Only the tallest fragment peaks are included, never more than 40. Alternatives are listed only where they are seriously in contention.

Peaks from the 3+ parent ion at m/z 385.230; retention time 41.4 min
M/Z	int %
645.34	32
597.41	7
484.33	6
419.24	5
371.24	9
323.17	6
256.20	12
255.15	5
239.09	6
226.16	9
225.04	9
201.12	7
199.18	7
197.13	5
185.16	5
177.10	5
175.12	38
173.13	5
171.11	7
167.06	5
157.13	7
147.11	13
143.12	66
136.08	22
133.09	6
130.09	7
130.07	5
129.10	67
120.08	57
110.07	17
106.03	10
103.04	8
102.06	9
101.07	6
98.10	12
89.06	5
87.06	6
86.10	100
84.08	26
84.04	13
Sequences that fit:
- (cam)-IIPKPEFPR - 0.75
- IIPK(cam)PEFPR - 0.10
- another sequence or form - 0.15
Measured neutral mass: 1152.668 Da
Fragment assignments for the leading candidate:
immonium E-H2O	84.04
immonium K-NH3	84.08
immonium L/I	86.10
immonium E	102.06
immonium F	120.08
a1	143.12
b1	171.11
y1	175.12
int(PK)	226.16
y2-NH3	255.15
a2	256.20
y5^2	323.17
y3	419.24
y5	645.34

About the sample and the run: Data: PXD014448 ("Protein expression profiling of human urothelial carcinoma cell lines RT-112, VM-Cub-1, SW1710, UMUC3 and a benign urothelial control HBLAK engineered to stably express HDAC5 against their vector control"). The sample was prepared from Homo sapiens. Conditions of this sample: strain: HBLAK; material: cultured cells; genotype: empty vector control; health: benign urothelial; medium: CnT-Prime epithelial culture medium. Peptides were generated by digestion with trypsin. Data were collected with HCD fragmentation on Q Exactive.